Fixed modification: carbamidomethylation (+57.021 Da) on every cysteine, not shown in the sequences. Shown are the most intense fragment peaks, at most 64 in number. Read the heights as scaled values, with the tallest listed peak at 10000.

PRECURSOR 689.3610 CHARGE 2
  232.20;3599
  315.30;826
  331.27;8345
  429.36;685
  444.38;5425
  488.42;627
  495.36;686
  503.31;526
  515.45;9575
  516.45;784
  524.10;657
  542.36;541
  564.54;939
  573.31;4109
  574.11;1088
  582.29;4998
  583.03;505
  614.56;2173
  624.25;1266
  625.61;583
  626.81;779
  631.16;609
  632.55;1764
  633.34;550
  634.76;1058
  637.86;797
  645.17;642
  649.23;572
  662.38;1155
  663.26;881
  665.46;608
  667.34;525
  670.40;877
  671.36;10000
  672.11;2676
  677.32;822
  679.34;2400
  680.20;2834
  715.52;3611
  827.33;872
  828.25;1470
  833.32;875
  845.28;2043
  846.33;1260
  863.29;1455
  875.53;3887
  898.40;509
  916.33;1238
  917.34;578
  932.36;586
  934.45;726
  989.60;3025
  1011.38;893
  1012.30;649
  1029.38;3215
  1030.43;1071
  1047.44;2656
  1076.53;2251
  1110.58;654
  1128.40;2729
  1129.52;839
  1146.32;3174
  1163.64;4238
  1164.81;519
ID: LTSSNCTVAIVGR
Estimated confidence: 0.99
Other candidates: -
Chemical formula: C56H100N18O20S
Intensity explained: 47%
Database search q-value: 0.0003
Observed mass: 1376.707 Da
Residues the ladder does not order: L1-T2, G12-R13
Assignments: y2 = 232.20 | y3 = 331.27 | y8-H2O^2 = 429.36 | y4 = 444.38 | y9^2 = 495.36 | b5 = 503.31 | y5 = 515.45 | y5+i = 516.45 | y11^2 = 582.29 | y6 = 614.56 | y7 = 715.52 | y8 = 875.53 | b9 = 934.45 | y9 = 989.60 | b10 = 1047.44 | y10 = 1076.53 | y11 = 1163.64 | y11+i = 1164.81

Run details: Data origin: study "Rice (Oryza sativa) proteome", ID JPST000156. Sample organism: Oryza sativa. Sample conditions: material: undifferentiated cultured cells; extract: tryptic digest. Digestion protease: trypsin. Spectra from LTQ Orbitrap. Low-resolution MS/MS; allow 0.5 m/z on fragment masses.